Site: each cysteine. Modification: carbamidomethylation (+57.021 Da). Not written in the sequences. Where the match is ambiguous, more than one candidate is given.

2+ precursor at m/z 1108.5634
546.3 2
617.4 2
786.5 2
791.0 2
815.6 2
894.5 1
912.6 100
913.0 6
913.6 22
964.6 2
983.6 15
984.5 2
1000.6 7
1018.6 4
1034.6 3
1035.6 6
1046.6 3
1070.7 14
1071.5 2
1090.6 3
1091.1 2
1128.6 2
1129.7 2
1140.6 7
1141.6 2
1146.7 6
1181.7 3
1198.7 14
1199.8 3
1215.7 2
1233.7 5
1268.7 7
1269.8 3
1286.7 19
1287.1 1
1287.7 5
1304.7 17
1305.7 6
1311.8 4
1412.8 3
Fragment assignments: {"546.3": "y4", "617.4": "y5", "912.6": "y8", "983.6": "y9", "1070.7": "y10", "1198.7": "y11", "1311.8": "y12", "1412.8": "y13", "1018.6": "b9", "1146.7": "b10", "1233.7": "b11", "1304.7": "b12", "894.5": "y8-H2O", "1181.7": "y11-NH3", "1000.6": "b9-H2O", "1128.6": "b10-H2O", "1129.7": "b10-NH3", "1215.7": "b11-H2O", "1286.7": "b12-H2O", "984.5": "y9 13C", "1071.5": "y10 13C", "1199.8": "y11 13C", "1305.7": "b12 13C"}
Best candidate: ALQEFSQTIQSAPPTAELER
Est. probability: 90%
Next best: none
PTMs: none
Calculated monoisotopic mass: 2215.1121 Da
Intensity explained: 75%
Cleavages seen: 8 of 19
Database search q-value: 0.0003
Source protein: Thioredoxin (BAE27_10010, A0A1E7YLB5)
Residues: 191-210
Neutral mass: 2215.112 Da
Stretches of unproven order: A1-Q7, P13-T15, E17-R20

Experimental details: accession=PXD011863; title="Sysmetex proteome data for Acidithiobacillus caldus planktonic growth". Taxonomy: Acidithiobacillus caldus. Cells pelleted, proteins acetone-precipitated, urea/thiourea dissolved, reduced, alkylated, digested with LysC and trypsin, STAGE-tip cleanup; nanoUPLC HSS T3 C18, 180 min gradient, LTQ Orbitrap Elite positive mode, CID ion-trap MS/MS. The sample: material: planktonic cells. Proteins were digested with trypsin. The spectra were recorded on LTQ Orbitrap Elite. Low-resolution MS/MS; allow 0.5 m/z on fragment masses.